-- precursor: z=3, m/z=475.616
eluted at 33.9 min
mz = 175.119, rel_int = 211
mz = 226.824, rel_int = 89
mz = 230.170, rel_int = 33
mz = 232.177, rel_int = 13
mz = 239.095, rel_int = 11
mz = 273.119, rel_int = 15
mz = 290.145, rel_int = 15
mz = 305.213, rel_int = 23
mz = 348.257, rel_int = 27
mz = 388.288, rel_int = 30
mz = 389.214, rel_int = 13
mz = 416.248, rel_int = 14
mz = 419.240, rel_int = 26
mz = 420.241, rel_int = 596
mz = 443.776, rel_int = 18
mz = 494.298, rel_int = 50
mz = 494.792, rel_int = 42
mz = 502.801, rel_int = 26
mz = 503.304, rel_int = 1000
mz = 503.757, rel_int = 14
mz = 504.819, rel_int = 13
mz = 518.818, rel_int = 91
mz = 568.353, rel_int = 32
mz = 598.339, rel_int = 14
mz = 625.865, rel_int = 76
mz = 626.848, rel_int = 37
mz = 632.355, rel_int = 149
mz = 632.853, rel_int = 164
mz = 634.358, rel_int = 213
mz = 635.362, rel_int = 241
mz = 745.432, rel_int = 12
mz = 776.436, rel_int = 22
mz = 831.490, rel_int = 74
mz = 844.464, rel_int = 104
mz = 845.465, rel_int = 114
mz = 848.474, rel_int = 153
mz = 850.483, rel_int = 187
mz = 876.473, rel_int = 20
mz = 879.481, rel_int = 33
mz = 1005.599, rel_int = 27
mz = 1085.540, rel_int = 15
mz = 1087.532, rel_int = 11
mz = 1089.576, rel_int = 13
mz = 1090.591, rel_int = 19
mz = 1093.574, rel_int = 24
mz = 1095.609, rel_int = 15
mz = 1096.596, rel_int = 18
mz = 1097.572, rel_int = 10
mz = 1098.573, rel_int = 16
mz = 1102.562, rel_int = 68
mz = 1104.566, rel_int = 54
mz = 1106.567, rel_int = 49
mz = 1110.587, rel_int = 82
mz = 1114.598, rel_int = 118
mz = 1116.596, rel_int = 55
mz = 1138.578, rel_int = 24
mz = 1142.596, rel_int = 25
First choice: [+304.2071]-DPSK[+304.2071]VDR
Posterior probability: 0.80
Other contenders: something unlisted 0.20
Ion assignments: 175.119 is y1, 290.145 is y2, 389.214 is y3, 1005.599 is y6, 503.304 is y6 2+, 420.241 is b1, 518.818 is b4 2+, 568.353 is b5 2+, 625.865 is b6 2+, 273.119 is y2-NH3, 494.298 is y6-H2O 2+, 494.792 is y6-NH3 2+, 831.490 is int(PSK[+304.2071]VD), 305.213 is whole tag

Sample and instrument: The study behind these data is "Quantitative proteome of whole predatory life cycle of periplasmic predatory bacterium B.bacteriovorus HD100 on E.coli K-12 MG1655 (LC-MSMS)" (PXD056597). Sample species: Bdellovibrio bacteriovorus HD100. Sample details: strain: HD100 and K-12 MG1655; material: cell pellet; genotype: wild type; medium: Ca/HEPES buffer. The digest was prepared with trypsin. The mass spectrometer was Orbitrap Fusion Lumos.